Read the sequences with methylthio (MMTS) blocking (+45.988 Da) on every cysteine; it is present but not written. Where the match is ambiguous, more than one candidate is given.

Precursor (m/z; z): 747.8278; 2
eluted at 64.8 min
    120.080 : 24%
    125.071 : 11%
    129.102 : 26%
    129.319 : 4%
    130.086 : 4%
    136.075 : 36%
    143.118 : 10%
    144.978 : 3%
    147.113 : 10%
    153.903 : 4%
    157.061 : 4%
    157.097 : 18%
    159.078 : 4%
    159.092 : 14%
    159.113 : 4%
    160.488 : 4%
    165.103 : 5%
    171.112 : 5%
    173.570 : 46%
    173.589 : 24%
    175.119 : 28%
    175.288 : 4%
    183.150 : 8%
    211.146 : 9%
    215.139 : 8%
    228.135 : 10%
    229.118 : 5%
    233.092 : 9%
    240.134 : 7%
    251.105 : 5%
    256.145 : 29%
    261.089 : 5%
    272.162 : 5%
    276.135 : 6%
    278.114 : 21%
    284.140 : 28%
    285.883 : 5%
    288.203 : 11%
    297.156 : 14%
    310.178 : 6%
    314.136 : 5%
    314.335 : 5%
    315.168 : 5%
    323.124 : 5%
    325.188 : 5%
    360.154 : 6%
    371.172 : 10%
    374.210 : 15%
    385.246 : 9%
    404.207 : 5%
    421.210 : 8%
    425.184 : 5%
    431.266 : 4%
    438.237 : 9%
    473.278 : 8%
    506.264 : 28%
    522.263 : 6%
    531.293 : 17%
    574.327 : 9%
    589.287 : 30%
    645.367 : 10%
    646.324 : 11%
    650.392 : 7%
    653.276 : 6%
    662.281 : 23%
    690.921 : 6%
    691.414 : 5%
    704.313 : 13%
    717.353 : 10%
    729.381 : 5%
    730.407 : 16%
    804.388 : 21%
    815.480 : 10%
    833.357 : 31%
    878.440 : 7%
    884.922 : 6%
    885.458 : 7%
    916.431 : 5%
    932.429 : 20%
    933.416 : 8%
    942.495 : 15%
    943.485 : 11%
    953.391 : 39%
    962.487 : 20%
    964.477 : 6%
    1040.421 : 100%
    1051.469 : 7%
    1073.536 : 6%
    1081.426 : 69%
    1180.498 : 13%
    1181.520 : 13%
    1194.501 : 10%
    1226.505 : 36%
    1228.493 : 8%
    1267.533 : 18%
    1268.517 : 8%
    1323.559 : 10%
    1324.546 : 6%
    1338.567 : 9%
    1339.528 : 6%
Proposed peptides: {"GVASVCVEDWNNR": "confident"}
Formula: C61H95N19O21S2; Intensity explained: 24%; Bonds covered: 9 of 12; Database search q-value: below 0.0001; Taxon: Mus musculus; Measured neutral mass: 1493.641 Da
Fragment ions: y8 = 1081.43 | y6 = 833.36 | y4 = 589.29 | y1 = 175.12 | a2 = 129.10 | y7 = 932.43 | b2 = 157.10 | y10 = 1267.53 | imm W = 159.09 | b4-H2O = 297.16 | y9 = 1180.50 | y5 = 704.31 | b3 = 228.14 | y11 = 1338.57 | b4 = 315.17
Probably co-isolated: GLPWSCSADEVQR, 2+, precursor 747.33. Ions: b2 = 171.11 | y4 = 531.29 | y6 = 717.35 | y7 = 804.39 | y8 = 953.39 | y9 = 1040.42 | y10 = 1226.51 | y11 = 1323.56

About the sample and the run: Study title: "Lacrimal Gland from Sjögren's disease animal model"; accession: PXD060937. Sample organism: Mus musculus. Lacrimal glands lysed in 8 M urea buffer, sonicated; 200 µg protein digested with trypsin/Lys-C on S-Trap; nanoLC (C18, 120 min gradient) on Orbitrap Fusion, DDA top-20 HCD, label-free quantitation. Sample details: material: lacrimal gland; strain: NOR/LtJ (NOD-derived); health: Sjögren's disease model (dry eye); time: 38 weeks of age; extract: urea lysate, S-Trap tryptic digest. Protein cleavage by trypsin. MS/MS on Orbitrap Fusion ETD, fragmentation by HCD.